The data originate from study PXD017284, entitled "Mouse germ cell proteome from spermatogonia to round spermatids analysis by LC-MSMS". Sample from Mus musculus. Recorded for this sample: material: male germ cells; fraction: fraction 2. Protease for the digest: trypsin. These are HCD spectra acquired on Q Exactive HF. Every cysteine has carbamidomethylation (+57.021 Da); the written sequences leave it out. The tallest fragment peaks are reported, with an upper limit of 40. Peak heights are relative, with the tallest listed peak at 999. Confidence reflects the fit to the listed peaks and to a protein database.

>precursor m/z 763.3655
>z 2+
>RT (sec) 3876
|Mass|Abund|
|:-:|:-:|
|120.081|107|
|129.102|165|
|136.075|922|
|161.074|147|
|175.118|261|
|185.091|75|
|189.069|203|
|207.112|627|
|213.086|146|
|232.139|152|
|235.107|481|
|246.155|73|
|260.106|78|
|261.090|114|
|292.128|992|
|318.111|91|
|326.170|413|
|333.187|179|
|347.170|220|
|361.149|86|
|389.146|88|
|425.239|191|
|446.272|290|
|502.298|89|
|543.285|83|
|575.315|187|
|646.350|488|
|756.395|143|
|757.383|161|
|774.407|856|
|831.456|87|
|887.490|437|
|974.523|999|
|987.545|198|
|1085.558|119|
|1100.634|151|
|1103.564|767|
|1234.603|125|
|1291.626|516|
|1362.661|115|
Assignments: 136.075 (Imm-Y) | 161.074 (internal-GM-CO) | 175.118 (y1) | 189.069 (internal-GM) | 207.112 (a2) | 235.107 (b2) | 246.155 (y2) | 260.106 (internal-AGM) | 261.090 (internal-ME) | 292.128 (b3) | 318.111 (internal-GME) | 333.187 (y3) | 389.146 (internal-AGME) | 446.272 (y4) | 543.285 (y10-H2O++) | 575.315 (y5) | 646.350 (y6) | 756.395 (y7-H2O) | 757.383 (y7-NH3) | 774.407 (y7) | 887.490 (y8) | 974.523 (y9) | 1085.558 (y10-H2O) | 1103.564 (y10) | 1234.603 (y11) | 1291.626 (y12) | 1362.661 (y13)
Proposed peptides: {"YAGMESIQAELSAR": "secure"}
Modifications: none | Monoisotopic mass: 1524.7242 Da | Explained intensity: 82% | Protein match: eEF1A lysine and N-terminal methyltransferase (Mettl13, Q91YR5) | Location: 344-357 | Protein's organism: Mus musculus | Neutral mass: 1524.716 Da | Residues the ladder does not order: none